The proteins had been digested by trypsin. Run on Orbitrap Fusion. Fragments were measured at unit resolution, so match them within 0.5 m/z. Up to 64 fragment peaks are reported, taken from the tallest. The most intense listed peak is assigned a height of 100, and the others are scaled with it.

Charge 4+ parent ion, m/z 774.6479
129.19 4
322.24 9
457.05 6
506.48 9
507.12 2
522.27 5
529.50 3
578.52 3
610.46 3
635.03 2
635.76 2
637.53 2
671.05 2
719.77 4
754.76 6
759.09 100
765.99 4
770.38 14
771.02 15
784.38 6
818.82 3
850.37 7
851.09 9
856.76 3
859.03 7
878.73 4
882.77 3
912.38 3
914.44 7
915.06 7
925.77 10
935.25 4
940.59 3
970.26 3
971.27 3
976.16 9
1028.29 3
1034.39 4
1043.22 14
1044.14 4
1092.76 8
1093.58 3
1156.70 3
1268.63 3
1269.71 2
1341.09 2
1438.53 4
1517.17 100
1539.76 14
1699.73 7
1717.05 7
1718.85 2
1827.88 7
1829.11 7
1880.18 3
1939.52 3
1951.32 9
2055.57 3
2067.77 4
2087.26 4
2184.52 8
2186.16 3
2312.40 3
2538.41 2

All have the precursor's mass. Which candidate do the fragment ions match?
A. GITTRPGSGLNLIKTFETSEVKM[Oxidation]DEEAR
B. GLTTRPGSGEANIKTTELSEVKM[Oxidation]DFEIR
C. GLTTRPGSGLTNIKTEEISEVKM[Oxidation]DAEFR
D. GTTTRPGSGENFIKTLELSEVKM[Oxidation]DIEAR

C, sequence GLTTRPGSGLTNIKTEEISEVKM[Oxidation]DAEFR. Matched b and y ions per candidate: 7 for A, 7 for B, 36 for C and 5 for D.

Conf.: firm, 99%
Assignments:
- 322.24: y2
- 506.48: y8²⁺
- 522.27: y4
- 529.50: b5
- 578.52: b12²⁺
- 635.03: b13²⁺
- 671.05: y11²⁺
- 784.38: y6
- 850.37: y14²⁺
- 856.76: y23³⁺
- 878.73: b17²⁺
- 912.38: y7
- 914.44: y15²⁺
- 925.77: b26³⁺
- 935.25: b18²⁺
- 940.59: b10
- 971.27: y16²⁺
- 976.16: y26³⁺
- 1028.29: y17²⁺
- 1043.22: b20²⁺
- 1092.76: b21²⁺
- 1156.70: b22²⁺
- 1268.63: b13
- 1269.71: b13 iso1
- 1699.73: y14
- 1827.88: y15
- 2312.40: b22